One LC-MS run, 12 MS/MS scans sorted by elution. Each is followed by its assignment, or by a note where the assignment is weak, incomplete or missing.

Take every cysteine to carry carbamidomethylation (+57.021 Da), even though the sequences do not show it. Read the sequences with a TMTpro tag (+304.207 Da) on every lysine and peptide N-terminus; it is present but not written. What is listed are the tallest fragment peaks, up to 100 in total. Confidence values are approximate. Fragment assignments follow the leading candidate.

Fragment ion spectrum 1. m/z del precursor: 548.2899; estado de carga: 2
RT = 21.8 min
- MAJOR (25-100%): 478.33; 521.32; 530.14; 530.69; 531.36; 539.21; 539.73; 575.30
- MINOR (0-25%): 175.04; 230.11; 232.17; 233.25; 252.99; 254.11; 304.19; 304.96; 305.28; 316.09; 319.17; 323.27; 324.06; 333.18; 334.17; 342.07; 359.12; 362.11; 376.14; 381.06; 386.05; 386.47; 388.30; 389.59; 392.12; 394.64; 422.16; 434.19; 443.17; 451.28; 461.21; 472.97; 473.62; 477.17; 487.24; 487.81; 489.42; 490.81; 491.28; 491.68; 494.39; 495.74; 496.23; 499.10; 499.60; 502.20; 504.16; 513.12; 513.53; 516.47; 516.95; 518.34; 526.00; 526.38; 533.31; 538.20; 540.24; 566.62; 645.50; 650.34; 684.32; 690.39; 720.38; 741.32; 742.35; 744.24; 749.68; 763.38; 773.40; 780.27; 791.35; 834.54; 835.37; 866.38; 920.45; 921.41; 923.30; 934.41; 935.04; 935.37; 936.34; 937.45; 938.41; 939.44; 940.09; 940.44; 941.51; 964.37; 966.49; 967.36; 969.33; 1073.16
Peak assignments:
m/z 539.21: precursor-H2O^2
m/z 521.32: b2
m/z 575.30: y5
m/z 487.24: y4-NH3
m/z 504.16: y4
m/z 921.41: b6
m/z 720.38: b4
m/z 834.54: b5
m/z 690.39: y6
m/z 175.04: y1
m/z 835.37: b5 13C
Rank 1: TDAQNSR
Certainty: 85%
Next best: something unlisted [15%]
Modifications: only the fixed ones; From protein: Putative integral membrane protein (KY5_5142, A0A291QEC7); Protein's organism: Streptomyces formicae

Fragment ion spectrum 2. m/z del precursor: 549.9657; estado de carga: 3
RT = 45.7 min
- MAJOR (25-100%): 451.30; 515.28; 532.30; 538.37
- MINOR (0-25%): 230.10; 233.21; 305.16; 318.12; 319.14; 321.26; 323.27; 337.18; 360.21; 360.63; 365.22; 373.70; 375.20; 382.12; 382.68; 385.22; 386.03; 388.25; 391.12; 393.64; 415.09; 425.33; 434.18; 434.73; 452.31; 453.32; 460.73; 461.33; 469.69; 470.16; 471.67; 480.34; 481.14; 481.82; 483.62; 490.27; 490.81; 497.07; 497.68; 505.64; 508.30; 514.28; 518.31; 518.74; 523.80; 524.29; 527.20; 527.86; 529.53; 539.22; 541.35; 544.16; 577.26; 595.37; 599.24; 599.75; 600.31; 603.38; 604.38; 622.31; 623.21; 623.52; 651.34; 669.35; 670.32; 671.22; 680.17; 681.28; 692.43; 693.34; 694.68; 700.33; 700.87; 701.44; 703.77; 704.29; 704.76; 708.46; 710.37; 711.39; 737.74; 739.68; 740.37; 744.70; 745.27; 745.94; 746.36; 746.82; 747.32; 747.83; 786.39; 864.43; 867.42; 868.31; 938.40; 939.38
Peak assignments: -
Rank 1: unknown

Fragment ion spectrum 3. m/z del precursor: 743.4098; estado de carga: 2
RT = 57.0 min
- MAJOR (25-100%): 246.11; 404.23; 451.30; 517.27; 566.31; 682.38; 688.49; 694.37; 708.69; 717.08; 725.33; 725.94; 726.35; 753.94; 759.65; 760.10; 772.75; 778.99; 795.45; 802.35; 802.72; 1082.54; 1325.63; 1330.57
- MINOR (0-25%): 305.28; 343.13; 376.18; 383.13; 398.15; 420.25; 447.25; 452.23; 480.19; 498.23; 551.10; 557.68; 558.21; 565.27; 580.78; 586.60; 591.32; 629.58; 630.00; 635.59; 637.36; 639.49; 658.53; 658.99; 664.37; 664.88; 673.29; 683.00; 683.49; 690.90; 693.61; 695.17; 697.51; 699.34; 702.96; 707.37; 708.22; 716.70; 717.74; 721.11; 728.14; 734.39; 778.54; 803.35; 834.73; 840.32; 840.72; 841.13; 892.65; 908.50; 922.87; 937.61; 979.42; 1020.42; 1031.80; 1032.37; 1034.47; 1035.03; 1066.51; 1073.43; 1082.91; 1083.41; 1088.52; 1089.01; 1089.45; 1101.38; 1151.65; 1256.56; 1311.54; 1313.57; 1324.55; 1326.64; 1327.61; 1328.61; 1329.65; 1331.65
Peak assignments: -
Rank 1: not identified

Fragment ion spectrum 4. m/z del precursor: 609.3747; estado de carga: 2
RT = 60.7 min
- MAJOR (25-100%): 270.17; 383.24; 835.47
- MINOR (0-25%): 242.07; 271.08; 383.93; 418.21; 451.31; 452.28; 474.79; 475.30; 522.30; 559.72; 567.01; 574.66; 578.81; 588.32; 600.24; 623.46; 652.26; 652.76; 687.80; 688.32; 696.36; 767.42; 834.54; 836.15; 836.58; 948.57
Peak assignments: -
Rank 1: not identified

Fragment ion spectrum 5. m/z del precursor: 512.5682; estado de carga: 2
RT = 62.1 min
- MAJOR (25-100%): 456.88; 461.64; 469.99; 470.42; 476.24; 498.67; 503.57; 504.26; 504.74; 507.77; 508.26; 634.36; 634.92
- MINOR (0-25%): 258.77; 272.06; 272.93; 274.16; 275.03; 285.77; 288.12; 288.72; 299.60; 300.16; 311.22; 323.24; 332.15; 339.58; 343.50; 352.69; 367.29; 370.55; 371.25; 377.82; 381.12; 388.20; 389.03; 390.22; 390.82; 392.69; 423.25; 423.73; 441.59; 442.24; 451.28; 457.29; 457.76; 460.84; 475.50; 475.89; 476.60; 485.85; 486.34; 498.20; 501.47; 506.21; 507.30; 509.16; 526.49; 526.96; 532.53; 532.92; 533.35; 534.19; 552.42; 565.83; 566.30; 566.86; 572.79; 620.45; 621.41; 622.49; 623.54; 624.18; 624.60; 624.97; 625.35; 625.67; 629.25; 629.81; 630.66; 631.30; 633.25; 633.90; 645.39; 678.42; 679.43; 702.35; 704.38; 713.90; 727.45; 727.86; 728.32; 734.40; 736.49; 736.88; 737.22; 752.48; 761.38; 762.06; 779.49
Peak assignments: -
Rank 1: none found

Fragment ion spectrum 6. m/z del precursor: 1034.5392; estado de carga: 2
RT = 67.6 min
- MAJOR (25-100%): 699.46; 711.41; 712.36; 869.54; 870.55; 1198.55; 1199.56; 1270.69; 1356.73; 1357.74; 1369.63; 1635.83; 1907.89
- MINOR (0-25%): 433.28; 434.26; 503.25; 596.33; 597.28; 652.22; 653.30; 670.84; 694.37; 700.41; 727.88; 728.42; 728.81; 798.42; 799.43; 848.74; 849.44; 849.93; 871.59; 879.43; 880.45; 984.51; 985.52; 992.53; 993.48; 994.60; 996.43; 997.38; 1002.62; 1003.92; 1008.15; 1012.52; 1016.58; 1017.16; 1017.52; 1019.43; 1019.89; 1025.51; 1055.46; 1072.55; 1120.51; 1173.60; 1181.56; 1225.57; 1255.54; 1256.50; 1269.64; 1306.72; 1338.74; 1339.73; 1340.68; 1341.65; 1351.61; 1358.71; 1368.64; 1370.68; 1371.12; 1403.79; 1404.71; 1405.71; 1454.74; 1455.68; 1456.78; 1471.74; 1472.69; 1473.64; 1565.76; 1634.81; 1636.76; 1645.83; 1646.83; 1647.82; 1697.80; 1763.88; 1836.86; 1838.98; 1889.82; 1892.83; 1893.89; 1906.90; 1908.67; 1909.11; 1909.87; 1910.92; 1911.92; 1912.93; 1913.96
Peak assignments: -
Rank 1: no reliable match

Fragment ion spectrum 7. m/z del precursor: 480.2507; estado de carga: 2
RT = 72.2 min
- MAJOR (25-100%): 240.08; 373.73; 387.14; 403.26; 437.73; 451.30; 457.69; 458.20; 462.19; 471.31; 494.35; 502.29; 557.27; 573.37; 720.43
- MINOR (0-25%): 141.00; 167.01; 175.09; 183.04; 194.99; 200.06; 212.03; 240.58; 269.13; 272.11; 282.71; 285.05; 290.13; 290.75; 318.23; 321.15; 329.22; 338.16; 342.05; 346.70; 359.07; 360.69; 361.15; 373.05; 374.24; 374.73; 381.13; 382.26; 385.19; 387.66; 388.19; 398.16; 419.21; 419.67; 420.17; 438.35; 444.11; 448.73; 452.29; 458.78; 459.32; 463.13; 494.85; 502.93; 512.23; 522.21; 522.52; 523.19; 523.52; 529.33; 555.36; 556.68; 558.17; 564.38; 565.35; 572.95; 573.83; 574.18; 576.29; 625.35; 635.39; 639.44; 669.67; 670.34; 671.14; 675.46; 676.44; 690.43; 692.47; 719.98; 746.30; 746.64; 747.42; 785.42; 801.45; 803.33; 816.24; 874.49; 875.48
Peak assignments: -
Rank 1: unidentified

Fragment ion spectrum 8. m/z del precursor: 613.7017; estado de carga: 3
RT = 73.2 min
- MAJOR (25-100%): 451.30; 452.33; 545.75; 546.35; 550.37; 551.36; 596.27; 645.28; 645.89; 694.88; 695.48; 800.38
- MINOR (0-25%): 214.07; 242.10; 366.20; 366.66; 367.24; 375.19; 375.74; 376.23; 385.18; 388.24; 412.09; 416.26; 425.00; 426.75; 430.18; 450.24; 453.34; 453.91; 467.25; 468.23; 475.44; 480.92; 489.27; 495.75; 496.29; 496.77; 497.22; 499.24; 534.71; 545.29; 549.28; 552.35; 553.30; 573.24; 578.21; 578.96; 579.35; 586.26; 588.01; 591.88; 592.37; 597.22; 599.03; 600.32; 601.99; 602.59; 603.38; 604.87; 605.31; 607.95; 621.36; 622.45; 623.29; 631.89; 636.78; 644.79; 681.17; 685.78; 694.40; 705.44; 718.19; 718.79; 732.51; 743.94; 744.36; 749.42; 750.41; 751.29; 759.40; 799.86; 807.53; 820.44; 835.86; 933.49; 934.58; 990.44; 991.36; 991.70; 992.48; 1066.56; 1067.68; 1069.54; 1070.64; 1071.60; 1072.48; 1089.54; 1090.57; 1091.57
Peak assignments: -
Rank 1: none found

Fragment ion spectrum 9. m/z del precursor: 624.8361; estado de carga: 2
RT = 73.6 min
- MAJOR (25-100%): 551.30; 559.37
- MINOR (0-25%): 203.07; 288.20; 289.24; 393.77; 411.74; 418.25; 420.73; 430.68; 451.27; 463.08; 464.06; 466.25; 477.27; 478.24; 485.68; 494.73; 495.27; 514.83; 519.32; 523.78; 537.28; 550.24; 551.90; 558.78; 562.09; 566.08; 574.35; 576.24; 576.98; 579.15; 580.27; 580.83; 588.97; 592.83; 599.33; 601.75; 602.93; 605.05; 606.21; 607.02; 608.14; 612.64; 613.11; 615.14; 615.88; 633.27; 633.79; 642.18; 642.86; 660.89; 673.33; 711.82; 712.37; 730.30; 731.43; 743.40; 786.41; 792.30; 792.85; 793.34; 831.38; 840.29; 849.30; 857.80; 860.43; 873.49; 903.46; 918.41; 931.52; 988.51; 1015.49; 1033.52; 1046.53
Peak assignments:
m/z 615.88: precursor-H2O^2
m/z 519.32: b2
m/z 1046.53: a7
m/z 478.24: y4
m/z 730.30: y6
Rank 1: DVHDFVGR
Certainty: 60%
Next best: something unlisted [40%]

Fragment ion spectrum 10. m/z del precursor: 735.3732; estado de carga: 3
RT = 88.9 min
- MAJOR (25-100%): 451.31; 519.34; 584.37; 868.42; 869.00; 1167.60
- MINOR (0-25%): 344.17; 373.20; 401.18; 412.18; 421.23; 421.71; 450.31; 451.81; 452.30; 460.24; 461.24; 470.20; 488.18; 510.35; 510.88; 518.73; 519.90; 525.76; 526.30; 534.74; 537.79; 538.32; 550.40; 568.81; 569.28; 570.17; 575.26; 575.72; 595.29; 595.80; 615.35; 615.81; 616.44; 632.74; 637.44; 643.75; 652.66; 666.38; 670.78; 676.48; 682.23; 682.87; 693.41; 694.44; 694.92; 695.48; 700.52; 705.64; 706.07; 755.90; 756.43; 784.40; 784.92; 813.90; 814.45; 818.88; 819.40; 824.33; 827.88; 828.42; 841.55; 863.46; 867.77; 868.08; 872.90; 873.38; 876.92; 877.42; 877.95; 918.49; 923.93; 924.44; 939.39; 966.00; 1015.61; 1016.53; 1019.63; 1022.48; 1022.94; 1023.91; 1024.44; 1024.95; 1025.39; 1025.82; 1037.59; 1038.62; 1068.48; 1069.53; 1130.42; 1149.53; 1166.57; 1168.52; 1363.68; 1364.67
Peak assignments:
m/z 1015.61: b6 or b14^2
m/z 595.29: y9^2
m/z 872.90: b12^2
m/z 460.24: y3
m/z 537.79: y8^2
m/z 918.49: y7
m/z 461.24: y3 13C
m/z 575.26: y4
m/z 1130.42: b7
m/z 966.00: b13^2
Rank 1: FGVYEDDRPVFDWVR
Certainty: 55%
Next best: something unlisted [45%]

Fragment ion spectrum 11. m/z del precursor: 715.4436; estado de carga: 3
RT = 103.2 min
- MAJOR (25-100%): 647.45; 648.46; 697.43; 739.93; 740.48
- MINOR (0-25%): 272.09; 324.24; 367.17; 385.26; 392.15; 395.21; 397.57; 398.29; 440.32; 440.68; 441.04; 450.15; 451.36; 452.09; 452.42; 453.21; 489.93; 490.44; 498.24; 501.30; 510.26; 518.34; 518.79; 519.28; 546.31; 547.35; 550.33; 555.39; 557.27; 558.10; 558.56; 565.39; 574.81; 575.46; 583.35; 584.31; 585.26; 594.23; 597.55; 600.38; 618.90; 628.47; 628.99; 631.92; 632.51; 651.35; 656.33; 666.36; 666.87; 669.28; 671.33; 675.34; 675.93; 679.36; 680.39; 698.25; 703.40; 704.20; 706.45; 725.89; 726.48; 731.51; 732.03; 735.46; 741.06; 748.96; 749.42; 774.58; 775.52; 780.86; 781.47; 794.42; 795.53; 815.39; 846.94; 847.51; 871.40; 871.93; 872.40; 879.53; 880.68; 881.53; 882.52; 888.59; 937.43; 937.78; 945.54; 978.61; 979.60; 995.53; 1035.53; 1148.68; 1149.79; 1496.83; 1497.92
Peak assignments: -
Rank 1: unassigned

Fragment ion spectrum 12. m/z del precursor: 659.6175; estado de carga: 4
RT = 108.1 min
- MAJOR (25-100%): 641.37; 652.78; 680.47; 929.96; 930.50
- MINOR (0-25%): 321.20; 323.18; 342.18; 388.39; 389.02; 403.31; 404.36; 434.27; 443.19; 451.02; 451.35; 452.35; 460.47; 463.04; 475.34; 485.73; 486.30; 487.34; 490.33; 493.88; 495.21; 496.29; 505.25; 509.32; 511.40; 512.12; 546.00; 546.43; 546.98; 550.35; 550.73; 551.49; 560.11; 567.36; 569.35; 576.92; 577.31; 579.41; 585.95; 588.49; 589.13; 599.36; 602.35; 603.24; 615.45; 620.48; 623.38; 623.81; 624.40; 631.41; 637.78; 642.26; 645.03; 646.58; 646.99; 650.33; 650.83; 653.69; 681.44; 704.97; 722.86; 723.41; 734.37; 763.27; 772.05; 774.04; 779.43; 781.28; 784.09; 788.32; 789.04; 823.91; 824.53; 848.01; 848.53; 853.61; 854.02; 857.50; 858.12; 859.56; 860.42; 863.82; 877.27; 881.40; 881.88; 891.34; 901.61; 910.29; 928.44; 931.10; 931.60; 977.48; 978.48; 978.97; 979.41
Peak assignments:
m/z 652.78: y18^3
m/z 680.47: b3
m/z 929.96: y17^2
m/z 978.48: y18^2
m/z 681.44: b3 13C
m/z 567.36: b2
m/z 624.40: y11^2
m/z 615.45: y11-H2O^2
m/z 620.48: y17^3
Rank 1: VYLPPDANTLLSVAEHVLHSR
Certainty: 45%
Next best: something unlisted [55%]

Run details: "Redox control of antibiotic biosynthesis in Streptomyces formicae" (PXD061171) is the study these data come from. Source organism: Streptomyces formicae. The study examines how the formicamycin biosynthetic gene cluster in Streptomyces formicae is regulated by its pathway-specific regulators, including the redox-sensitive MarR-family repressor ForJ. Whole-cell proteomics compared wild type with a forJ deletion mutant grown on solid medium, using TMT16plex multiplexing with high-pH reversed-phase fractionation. Protease for the digest: trypsin. Fragmentation was carried out by CID, with Orbitrap Eclipse as the instrument. Fragment tolerance: 0.5 m/z.